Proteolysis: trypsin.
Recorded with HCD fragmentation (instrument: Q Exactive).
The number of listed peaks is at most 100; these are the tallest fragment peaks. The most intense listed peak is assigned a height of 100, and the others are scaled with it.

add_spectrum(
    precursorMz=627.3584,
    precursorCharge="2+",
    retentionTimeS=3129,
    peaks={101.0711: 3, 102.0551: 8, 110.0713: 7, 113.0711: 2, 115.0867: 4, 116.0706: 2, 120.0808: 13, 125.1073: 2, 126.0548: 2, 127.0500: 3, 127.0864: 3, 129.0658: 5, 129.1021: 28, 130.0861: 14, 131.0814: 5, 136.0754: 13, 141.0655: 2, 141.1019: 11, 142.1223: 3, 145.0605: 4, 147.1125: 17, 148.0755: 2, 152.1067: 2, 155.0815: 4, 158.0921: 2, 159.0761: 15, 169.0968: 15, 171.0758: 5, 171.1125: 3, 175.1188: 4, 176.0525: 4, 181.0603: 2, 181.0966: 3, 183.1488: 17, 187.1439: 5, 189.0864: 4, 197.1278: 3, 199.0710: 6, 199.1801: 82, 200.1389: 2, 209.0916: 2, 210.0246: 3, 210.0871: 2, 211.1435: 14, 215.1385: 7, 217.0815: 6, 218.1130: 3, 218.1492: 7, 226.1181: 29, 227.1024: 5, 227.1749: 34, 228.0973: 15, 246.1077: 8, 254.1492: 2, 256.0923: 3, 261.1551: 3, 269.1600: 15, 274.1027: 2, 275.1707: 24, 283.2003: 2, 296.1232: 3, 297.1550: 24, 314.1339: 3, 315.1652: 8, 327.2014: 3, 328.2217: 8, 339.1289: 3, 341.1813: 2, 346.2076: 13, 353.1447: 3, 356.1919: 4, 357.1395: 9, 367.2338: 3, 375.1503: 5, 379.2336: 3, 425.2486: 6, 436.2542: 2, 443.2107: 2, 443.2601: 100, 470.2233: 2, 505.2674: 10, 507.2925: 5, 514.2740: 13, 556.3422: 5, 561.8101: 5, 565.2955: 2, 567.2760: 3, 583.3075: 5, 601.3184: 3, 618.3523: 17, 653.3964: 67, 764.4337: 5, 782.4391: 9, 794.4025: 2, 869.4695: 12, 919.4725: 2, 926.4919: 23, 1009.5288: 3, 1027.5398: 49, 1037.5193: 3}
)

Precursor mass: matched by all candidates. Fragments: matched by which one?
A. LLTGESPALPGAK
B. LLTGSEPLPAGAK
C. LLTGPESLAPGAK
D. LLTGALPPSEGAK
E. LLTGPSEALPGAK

It is B, LLTGSEPLPAGAK. Matched b and y ions stand at 13 for A, 16 for B, 11 for C, 9 for D and 10 for E.

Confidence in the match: confident
Annotation: 147.1125 (y1); 218.1492 (y2); 275.1707 (y3); 346.2076 (y4); 443.2601 (y5); 556.3422 (y6); 653.3964 (y7); 327.2014 (y7^2); 782.4391 (y8); 869.4695 (y9); 926.4919 (y10); 1027.5398 (y11); 514.2740 (y11^2); 227.1749 (b2); 328.2217 (b3); 601.3184 (b6); 129.1021 (y1-H2O); 130.0861 (y1-NH3); 200.1389 (y2-H2O); 764.4337 (y8-H2O); 1009.5288 (y11-H2O); 505.2674 (y11-H2O^2); 561.8101 (y12-H2O^2); 367.2338 (b4-H2O); 583.3075 (b6-H2O); 199.1801 (a2); 618.3523 (p-H2O^2); 101.0711 (int AG-CO); 127.0500 (int GS-H2O); 129.0658 (int AG); 131.0814 (int TG-CO); 141.0655 (int TG-H2O); 141.1019 (int PA-CO); 145.0605 (int GS); 159.0761 (int TG); 169.0968 (int PA); 183.1488 (int PL-CO); 187.1439 (int LT-CO); 189.0864 (int SE-CO); 197.1278 (int LT-H2O); 199.0710 (int SE-H2O); 209.0916 (int EP-H2O); 211.1435 (int PL); 215.1385 (int LT); 217.0815 (int SE); 226.1181 (int PAG); 227.1024 (int EP); 228.0973 (int TGS-H2O); 246.1077 (int TGS); 256.0923 (int GSE-H2O); 274.1027 (int GSE); 296.1232 (int SEP-H2O); 297.1550 (int PAGA); 314.1339 (int SEP); 375.1503 (int TGSE); 379.2336 (int PLPA); 436.2542 (int PLPAG); 507.2925 (int PLPAGA); 102.0551 (immonium E)